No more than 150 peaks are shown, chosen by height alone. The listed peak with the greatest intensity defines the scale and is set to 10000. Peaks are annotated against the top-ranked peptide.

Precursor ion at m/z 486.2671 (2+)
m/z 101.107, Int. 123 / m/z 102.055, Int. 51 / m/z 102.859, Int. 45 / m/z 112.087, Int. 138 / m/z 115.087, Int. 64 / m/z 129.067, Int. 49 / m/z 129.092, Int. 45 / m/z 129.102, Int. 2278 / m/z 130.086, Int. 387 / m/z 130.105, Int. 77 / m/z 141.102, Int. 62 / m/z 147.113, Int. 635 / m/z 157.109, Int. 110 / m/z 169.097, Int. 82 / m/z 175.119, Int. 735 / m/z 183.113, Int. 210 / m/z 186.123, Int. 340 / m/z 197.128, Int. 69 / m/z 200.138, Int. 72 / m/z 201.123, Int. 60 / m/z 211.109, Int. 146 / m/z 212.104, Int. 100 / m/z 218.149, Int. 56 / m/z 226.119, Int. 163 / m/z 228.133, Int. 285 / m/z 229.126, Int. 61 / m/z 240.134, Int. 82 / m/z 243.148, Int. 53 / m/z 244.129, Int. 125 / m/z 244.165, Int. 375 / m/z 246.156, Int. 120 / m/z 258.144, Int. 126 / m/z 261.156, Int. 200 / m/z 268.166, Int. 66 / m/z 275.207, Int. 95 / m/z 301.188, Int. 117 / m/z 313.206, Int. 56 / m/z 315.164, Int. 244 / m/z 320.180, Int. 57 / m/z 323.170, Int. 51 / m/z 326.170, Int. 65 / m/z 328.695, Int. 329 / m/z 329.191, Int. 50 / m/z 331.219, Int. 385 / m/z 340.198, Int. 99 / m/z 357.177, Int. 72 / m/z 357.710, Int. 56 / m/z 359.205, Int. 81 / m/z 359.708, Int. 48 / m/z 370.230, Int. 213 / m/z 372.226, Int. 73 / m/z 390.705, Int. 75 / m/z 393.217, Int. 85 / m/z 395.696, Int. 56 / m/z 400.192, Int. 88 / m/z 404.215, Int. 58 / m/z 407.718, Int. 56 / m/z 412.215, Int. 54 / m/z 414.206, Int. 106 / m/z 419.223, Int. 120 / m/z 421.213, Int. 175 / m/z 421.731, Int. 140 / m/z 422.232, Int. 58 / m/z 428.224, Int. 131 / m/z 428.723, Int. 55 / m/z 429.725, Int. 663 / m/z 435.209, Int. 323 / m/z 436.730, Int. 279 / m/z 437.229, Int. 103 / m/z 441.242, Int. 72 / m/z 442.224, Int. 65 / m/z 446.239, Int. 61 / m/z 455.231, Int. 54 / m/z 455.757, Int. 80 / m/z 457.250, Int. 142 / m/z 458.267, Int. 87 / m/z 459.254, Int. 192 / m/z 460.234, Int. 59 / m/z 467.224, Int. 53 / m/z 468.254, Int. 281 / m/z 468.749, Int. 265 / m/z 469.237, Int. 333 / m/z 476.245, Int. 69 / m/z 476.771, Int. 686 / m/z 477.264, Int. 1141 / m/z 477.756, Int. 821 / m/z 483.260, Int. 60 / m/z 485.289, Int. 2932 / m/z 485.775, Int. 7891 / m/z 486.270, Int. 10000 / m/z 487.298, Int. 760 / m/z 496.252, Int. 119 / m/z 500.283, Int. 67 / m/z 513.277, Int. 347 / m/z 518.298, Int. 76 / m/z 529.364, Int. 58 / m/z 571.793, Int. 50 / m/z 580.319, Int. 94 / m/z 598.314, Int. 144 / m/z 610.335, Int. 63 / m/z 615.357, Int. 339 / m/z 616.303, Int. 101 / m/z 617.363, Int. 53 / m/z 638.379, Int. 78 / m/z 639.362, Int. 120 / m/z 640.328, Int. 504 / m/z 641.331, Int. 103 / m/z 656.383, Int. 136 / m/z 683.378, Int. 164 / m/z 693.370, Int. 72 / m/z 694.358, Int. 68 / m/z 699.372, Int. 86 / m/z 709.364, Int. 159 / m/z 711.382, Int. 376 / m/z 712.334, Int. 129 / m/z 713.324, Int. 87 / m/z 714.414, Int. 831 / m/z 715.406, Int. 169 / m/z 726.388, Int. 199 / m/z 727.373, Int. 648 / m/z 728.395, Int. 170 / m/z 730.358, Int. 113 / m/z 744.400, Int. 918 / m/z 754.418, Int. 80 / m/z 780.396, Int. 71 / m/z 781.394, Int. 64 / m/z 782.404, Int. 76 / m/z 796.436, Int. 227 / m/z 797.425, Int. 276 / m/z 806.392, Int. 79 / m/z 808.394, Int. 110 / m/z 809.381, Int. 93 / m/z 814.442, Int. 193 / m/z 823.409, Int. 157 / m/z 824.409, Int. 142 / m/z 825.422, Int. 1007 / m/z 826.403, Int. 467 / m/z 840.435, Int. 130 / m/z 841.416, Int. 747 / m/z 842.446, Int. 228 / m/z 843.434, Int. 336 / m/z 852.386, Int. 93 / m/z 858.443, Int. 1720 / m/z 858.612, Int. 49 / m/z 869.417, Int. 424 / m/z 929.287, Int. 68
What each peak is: immonium K 101.11, immonium E 102.06, immonium R-NH3 112.09, y1-H2O 129.10, y1-NH3 130.09, y1-H2O iso1 130.11, y1 147.11, a2 200.14, b2-NH3 211.11, b2 228.13, y2-NH3 244.13, y2 261.16, b3 357.18, internal NER 400.19, y7-NH3 2+ 421.21, y7 2+ 429.73, y4-H2O 441.24, y4 459.25, precursor-H2O 2+ 477.26, precursor-NH3 2+ 477.76, precursor 2+ 486.27, b4-NH3 496.25, b4 513.28, b5 610.34, y5 615.36, b6-H2O 693.37, b6-NH3 694.36, b6 711.38, y6-H2O 726.39, y6-NH3 727.37, y6 744.40, a7 797.43, b7-NH3 808.39, b7 825.42, y7-H2O 840.44, y7-NH3 841.42, y7 858.44
Candidate sequences:
1) LNERPTNK (confidence 99%)
Mods: none
Elemental formula: C40H70N14O14
Matched intensity: 48%
Bonds covered: 7 of 7
Source protein: Biosynthetic arginine decarboxylase (speA, B2UM33)
Protein positions: 497-504
Neutral mass: 970.520 Da
Stretches of unproven order: none

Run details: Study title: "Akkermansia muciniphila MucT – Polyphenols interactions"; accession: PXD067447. Sample: Akkermansia muciniphila ATCC BAA-835. Conditions of this sample: strain: MucT (ATCC BAA-835); material: cells; medium: basal medium; treatment: vehicle control; time: 12 h. Protease used: trypsin. Acquired on Orbitrap Exploris 480 with HCD.